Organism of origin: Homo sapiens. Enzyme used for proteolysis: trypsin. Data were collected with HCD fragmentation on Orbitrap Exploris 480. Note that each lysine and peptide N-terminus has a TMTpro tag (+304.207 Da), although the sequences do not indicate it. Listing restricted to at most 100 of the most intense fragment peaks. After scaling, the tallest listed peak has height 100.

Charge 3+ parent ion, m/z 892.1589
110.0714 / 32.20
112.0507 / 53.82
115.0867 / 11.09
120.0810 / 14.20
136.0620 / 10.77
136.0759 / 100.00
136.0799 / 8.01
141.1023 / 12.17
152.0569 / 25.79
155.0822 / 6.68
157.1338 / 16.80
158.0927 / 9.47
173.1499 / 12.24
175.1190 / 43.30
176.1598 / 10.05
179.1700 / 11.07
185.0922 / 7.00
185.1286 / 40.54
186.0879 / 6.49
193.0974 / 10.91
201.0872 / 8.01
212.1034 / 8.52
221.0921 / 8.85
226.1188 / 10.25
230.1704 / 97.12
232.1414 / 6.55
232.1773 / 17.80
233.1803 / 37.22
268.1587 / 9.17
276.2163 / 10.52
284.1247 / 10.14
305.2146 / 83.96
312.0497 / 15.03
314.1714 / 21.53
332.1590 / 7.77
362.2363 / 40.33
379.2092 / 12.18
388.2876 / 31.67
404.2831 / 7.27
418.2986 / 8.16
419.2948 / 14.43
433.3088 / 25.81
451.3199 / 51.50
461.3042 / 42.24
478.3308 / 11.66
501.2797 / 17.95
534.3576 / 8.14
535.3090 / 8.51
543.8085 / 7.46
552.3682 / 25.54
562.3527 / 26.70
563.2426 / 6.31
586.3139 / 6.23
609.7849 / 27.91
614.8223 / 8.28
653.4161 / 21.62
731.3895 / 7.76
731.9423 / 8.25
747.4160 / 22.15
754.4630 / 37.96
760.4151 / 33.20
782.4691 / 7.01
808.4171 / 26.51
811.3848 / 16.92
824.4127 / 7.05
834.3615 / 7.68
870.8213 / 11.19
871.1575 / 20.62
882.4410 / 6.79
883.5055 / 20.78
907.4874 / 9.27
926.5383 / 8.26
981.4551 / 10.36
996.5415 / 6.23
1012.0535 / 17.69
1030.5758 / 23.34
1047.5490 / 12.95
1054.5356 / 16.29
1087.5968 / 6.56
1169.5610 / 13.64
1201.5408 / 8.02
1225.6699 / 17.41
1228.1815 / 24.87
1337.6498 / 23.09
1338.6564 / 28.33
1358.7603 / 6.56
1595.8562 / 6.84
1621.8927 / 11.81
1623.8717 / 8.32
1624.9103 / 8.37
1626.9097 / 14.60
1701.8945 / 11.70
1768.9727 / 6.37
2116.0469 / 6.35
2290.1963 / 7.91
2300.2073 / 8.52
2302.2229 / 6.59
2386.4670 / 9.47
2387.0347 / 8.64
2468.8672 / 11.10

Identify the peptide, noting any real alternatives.
GVTMDVGM[+15.9949]TKFETTTK, 0.95

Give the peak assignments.
y1 at 451.3199, y2 at 552.3682, y3 at 653.4161, y4 at 754.4630, y5 at 883.5055, y6 at 1030.5758, y7²⁺ at 731.9423, y8²⁺ at 782.4691, b1 at 362.2363, b2 at 461.3042, b3 at 562.3527, b5 at 808.4171, b6 at 907.4874, b8-CH4SO at 1047.5490, a2 at 433.3088, a3 at 534.3576, p-CH4SO³⁺ at 870.8213, F immonium at 120.0810, whole tag at 305.2146, p-CH4SO³⁺ isotope at 871.1575

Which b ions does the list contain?
b1, b2, b3, b5 and b6.

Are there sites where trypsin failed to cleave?
1; cleavage was missed after K10.

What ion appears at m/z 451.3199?
The peak at m/z 451.3199 is assigned to y1, which represents the last residue (K), charge 1+.

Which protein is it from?
HBS1-like protein (HBS1L, Q9Y450), residues 323 to 338.